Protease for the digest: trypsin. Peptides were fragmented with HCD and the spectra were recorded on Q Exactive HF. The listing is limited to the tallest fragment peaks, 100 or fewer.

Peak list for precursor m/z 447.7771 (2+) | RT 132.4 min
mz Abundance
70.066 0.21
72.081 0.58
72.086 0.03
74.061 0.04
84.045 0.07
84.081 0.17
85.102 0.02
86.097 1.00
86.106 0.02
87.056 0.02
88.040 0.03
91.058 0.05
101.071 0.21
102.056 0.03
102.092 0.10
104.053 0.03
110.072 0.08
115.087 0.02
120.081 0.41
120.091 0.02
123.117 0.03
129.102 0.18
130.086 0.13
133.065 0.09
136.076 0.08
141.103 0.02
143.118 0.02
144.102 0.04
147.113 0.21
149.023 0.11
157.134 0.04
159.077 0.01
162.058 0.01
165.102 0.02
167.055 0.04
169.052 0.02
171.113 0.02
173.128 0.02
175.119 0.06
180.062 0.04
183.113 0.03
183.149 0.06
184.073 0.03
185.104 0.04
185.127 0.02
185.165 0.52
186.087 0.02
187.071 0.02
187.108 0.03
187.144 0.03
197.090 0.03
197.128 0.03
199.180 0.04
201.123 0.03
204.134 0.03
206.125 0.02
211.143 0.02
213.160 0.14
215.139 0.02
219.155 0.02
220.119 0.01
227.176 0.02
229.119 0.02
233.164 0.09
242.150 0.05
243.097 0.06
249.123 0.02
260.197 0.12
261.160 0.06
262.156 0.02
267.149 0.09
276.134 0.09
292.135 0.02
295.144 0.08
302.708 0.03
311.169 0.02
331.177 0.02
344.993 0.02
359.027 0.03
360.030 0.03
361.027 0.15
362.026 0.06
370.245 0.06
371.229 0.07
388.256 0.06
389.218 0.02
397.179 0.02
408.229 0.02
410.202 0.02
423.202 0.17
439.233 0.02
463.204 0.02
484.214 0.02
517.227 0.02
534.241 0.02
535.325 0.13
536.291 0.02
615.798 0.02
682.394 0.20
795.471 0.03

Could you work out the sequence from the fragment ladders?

The precursor ion at m/z 447.7771 carries charge 2+, so its neutral mass is 893.540 Da.

Here is the y series, read from the C-terminus and starting from water plus a proton (19.018):
y1 147.113: +128.095 = K
y2 260.197: +113.084 = L/I
y3 388.256: +128.059 = Q
y4 535.325: +147.069 = F
y5 682.394: +147.069 = F
y6 795.471: +113.077 = L/I
What is left from the last y ion to MH+: 99.08 = V

VLFFQLK, calculated mass 893.537 Da, is the peptide that was matched. These steps cannot tell L from I.

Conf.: almost certain
Fragment annotation: 86.097 is imm L/I; 72.081 is imm V; 185.165 is a2; 120.081 is imm F; 147.113 is y1; 101.071 is imm Q; 682.394 is y5; 129.102 is y1-H2O; 423.202 is int(FFQ); 84.081 is imm K-NH3; 213.160 is b2; 130.086 is y1-NH3; 535.325 is y4; 260.197 is y2; 233.164 is int(LF-CO); 267.149 is int(FF-CO); 276.134 is int(FQ); 295.144 is int(FF); 371.229 is y3-NH3; 84.045 is imm Q-NH3; 370.245 is y3-H2O; 388.256 is y3; 261.160 is int(LF); 242.150 is int(QL); 795.471 is y6; 389.218 is int(FQL); 408.229 is int(LFF)